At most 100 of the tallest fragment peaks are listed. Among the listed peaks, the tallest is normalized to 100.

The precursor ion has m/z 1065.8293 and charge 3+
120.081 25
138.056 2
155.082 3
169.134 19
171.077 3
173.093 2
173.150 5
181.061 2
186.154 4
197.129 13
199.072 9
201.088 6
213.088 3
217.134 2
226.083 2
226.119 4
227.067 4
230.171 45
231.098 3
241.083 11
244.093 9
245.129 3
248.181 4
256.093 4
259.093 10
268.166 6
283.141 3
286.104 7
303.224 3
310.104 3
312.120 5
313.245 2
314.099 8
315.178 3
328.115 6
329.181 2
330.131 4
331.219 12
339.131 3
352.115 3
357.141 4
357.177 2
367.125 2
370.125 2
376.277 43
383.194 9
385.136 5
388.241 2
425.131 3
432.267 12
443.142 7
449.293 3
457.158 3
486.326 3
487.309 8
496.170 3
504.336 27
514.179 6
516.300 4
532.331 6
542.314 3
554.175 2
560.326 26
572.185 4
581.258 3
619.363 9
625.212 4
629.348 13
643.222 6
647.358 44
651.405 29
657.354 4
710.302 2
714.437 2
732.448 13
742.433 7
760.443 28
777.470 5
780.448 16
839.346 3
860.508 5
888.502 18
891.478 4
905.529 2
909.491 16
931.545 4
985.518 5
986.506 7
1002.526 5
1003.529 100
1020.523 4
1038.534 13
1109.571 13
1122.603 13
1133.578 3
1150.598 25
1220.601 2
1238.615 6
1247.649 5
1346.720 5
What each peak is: y1 +K[TMT6plex] (376.277) | y2 +Q (504.336) | y3 +F (651.405) | y4 +E (780.448) | y5 +E (909.491) | y6 +E (1038.534) | y7 +A (1109.571) | y8 +E (1238.615) | b1 +[TMT6plex]-T (331.219) | b2 +T (432.267) | b3 +Q (560.326) | b4 +S (647.358) | b5 +L (760.443) | b6 +Q (888.502) | b7 +D (1003.529) | b8 +F (1150.598) | b9 +P (1247.649) | b10 +V (1346.720) | y2-18 (486.326) | y2-17 (487.309) | y5-18 (891.478) | y6-18 (1020.523) | y8-18 (1220.601) | b3-18 (542.314) | b4-18 (629.348) | b5-18 (742.433) | b7-18 (985.518) | b7-17 (986.506) | b8-17 (1133.578) | a1 (303.224) | a3 (532.331) | a4 (619.363) | a5 (732.448) | a6 (860.508) | a8 (1122.603) | int PV-28 (169.134) | int EA-28 (173.093) | int PV (197.129) | int EA (201.088) | int FP-28 (217.134) | int EE-28 (231.098) | int EE-18 (241.083) | int QD (244.093) | int FP (245.129) | int EE (259.093) | int PVA (268.166) | int EEA-18 (312.120) | int QSL (329.181) | int EEA (330.131) | int LQD (357.177) | int PVAD (383.194) | immonium F (120.081) | tag ion (230.171)
Match: [TMT6plex]-TTQSLQDFPVADS[Phospho]EEEAEEEFQK[TMT6plex]
Certainty: 99%
Mods: a TMT 6/10/11-plex tag on the N-terminus, phosphorylation on S13 and a TMT 6/10/11-plex tag on K23 | Molecular formula: C129[13C]8H210N29[15N]2O54P | Calculated mass: 3194.4586 Da | Precursor mass error: +2.3 ppm | Bond coverage: 18 of 22 | Protein match: Tuftelin-interacting protein 11 (Tfip11, Q9ERA6) | Taxon: Mus musculus

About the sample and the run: Sample source (organism): Mus musculus. The study examines signaling changes underlying beta-cell dysfunction in obese diabetic db/db mice and their recovery toward a normal phenotype when moved from a hyperglycemic to a euglycemic environment. Pancreatic islets from db/db and wild-type mice were profiled by TMT-based quantitative phosphoproteomics and sialylated N-glycopeptide proteomics. Recorded for this sample: strain: C57BL/6J; material: pancreatic islets.